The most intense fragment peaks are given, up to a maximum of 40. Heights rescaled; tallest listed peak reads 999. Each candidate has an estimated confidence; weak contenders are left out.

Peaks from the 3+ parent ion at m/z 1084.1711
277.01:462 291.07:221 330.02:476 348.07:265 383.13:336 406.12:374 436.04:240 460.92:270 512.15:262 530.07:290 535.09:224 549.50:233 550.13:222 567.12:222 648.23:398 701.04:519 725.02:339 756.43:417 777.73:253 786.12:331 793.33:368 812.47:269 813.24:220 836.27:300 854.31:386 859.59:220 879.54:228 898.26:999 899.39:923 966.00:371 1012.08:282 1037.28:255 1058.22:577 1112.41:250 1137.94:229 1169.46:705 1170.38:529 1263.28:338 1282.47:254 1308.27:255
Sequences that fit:
1) EM[Oxidation]AISPVDATTTSVSEGM[Oxidation]ELGTISYLEDSGK | high, 90%
Modifications: oxidation on M2 and oxidation on M18
Elemental formula: C135H220N32O56S2
Monoisotopic mass: 3249.4792 Da
Matched intensity: 43%
Cleavages seen: 11 of 30
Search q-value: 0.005
Protein: Phycobiliprotein ApcE (Tery_2210, Q112Y5)
Species: Trichodesmium erythraeum
Residues whose order the peaks leave open: E1-M2, I4-S13, V14-E19, T22-I23, S24-Y25, S29-K31
Fragment assignments:
y8 898.26
y11 1169.46
y11 isotope 1170.38
b3-H2O 330.02
b2 277.01
y6 648.23
y4 406.12
y18++ 966.00
y7-H2O 793.33
b5-H2O 530.07
b3 348.07
y12 1282.47
y10 1112.41
y5 535.09
y3 291.07

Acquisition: Source organism: Trichodesmium erythraeum IMS101. Conditions of this sample: strain: IMS101. Proteolytic enzyme: trypsin. Mass spectrometer used: Orbitrap Fusion. The fragment scans are low resolution (about ±0.5 m/z).